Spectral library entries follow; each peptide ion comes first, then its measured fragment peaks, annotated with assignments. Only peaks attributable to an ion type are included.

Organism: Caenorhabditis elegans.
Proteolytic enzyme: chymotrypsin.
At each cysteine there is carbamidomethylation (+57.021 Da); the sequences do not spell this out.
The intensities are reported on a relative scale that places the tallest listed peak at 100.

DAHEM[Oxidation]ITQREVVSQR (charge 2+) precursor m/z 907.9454
175.119, 39% = y1
286.151, 5% = y2-NH3
303.178, 7% = y2
306.120, 17% = b3-H2O
324.131, 57% = b3
338.146, 7% = AHE internal
373.184, 8% = y3-NH3
390.210, 17% = y3
425.179, 11% = a4
453.174, 38% = b4
489.278, 8% = y4
536.211, 24% = b5-CH4SO
588.348, 23% = y5
600.209, 7% = b5
699.381, 5% = y6-H2O
717.391, 15% = y6
856.465, 12% = y7-NH3
898.940, 7% = p-H2O++
984.524, 10% = y8-NH3
1001.551, 10% = y8
1085.573, 34% = y9-NH3
1163.548, 6% = b10-CH4SO
1198.654, 22% = y10-NH3
1298.722, 33% = y11-CH4SO
1361.684, 10% = b12-CH4SO
1427.763, 5% = y12-CH4SO
1564.821, 10% = y13-CH4SO
1576.771, 11% = b14-CH4SO
1635.860, 100% = y14-CH4SO
1699.858, 12% = y14
Posterior probability: 99%

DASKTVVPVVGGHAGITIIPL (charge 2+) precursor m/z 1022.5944
187.072, 12% = b2
229.156, 100% = y2
274.105, 11% = b3
323.148, 13% = GGHA internal
384.190, 13% = b4-H2O
402.200, 26% = b4
428.289, 17% = KTVV internal
485.238, 45% = b5-H2O
503.249, 55% = b5
547.302, 42% = b12-NH3++
574.323, 15% = a6
584.308, 68% = b6-H2O
602.319, 51% = b6
683.377, 32% = b7-H2O
701.387, 57% = b7
897.508, 12% = b9
996.578, 11% = b10
1219.688, 11% = a13
1247.682, 22% = b13
1318.720, 17% = b14
1343.812, 14% = y14
1375.741, 35% = b15
1460.830, 13% = a16
1488.826, 18% = b16
1571.863, 48% = b17-H2O
1589.874, 17% = b17
Posterior probability: 99%